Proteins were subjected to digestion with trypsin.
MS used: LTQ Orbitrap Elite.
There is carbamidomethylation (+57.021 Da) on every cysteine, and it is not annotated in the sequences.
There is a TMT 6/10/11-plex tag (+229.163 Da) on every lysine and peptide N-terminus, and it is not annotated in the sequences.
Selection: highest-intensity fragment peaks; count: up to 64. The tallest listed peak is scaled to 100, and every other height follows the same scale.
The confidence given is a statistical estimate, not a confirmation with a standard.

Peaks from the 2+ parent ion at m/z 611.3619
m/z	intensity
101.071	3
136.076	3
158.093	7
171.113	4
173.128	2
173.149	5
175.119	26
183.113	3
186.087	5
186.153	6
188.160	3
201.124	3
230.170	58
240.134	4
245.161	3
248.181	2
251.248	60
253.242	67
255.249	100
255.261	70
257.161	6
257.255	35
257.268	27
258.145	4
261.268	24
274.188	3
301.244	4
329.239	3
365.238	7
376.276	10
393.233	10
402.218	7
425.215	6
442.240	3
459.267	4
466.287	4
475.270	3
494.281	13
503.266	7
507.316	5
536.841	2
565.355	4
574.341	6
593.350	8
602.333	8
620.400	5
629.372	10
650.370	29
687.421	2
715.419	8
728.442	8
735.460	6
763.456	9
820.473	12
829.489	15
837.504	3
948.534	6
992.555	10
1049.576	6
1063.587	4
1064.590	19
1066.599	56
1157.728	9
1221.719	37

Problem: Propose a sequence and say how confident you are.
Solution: YTVGLGQVR, secure

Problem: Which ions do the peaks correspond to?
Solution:
230.170: cleaved tag
1221.719: p
650.370: b4
175.119: y1
829.489: y8
494.281: b2
820.473: b6
393.233: b1
629.372: y6
763.456: b5
593.350: b3
728.442: y7
365.238: a1
158.093: y1-NH3
948.534: b7
257.161: y2-NH3
735.460: a5
466.287: a2
459.267: y4
258.145: internal TVG
565.355: a3
240.134: internal TVG-H2O
101.071: imm. Q
136.076: imm. Y
274.188: y2
442.240: y4-NH3

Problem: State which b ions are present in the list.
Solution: b1, b2, b3, b4, b5, b6 and b7.

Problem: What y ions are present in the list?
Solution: y1, y2, y4, y6, y7 and y8.

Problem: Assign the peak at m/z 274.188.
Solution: The signal at m/z 274.188 corresponds to y2, namely the last 2 residues (VR), charge 1+.